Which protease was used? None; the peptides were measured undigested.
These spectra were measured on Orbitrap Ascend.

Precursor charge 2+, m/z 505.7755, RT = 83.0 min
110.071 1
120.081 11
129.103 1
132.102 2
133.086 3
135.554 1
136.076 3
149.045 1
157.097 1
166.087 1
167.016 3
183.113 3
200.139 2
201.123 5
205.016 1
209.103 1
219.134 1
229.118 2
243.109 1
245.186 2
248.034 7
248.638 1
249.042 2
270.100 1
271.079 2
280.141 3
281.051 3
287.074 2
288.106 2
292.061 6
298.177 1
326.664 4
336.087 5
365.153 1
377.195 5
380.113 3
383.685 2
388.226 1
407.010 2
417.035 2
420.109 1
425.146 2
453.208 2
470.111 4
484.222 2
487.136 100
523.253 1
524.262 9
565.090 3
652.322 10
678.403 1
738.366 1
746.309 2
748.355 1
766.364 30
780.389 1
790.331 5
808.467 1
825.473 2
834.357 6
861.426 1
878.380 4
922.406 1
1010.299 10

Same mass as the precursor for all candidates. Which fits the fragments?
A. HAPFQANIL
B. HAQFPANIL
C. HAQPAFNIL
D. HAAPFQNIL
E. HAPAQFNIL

Candidate D: HAAPFQNIL. Ion types: b and y; matched: 7 for A, 8 for B, 7 for C, 10 for D and 8 for E.

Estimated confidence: almost certain
Fragment ions: 132.10: y1 | 245.19: y2 | 209.10: b2 | 280.14: b3 | 377.20: b4 | 524.26: b5 | 652.32: b6 | 326.66: b6^2 | 766.36: b7 | 383.69: b7^2 | 748.36: b7-H2O | 738.37: a7 | 110.07: immonium H | 120.08: immonium F